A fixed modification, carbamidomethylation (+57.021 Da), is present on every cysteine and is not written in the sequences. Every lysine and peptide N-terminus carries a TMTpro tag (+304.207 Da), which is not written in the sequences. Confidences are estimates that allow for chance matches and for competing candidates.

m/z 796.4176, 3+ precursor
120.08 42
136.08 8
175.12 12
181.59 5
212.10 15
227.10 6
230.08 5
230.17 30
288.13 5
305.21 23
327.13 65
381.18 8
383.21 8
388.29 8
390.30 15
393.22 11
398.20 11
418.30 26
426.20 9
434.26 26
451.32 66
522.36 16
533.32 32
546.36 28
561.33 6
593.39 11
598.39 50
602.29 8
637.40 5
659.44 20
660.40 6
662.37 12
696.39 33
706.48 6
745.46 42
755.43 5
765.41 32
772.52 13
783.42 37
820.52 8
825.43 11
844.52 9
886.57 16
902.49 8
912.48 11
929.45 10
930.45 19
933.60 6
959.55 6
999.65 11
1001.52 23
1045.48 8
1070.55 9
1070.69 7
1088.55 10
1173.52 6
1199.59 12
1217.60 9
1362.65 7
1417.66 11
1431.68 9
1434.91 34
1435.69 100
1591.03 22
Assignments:
ion	m/z
immonium F	120.08
immonium Y	136.08
intact tag	305.21
int. PND	327.13
int. PNDV	426.20
b1+	434.26
y1+	451.32
b2+	533.32
y2+	598.39
b3+	696.39
y3+	745.46
a4+	755.43
b4-H2O+	765.41
b4+	783.42
y4+	844.52
b5-H2O+	912.48
y5+	959.55
b6+	1001.52
b7-H2O+	1070.55
b7+	1088.55
b8-H2O+	1199.59
b8+	1217.60
Potential peptides: {"EVYSFASEPNDVFFK": 0.99}
PTMs: only the fixed ones | Formula: C100[13C]14H165N19[15N]4O32 | Theoretical neutral mass: 2386.2342 Da | Mass error: -1.4 ppm | Intensity explained: 49% | Bond coverage: 12 of 14 | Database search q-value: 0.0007 | Protein: Collagen alpha-3(VI) chain (Col6a3, E9PWQ3) | Species: Mus musculus | Neutral mass: 2386.231 Da | Order not shown by the fragments: F5-A6, P9-N10
Looks chimeric with: IEDYFPEFAR/2 at m/z 795.91, with y1+ 175.12, y3+ 393.22, b3+ 662.37, b4+ 825.43, y7+ 929.45, y9+ 1173.52

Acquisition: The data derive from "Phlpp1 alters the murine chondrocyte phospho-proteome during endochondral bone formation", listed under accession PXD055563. Sample origin: Mus musculus. Conditions of this sample: material: chondrocytes; extract: total protein (unenriched); fraction: 04. Peptides were produced with trypsin as the protease. The measurements were made on Orbitrap Fusion Lumos.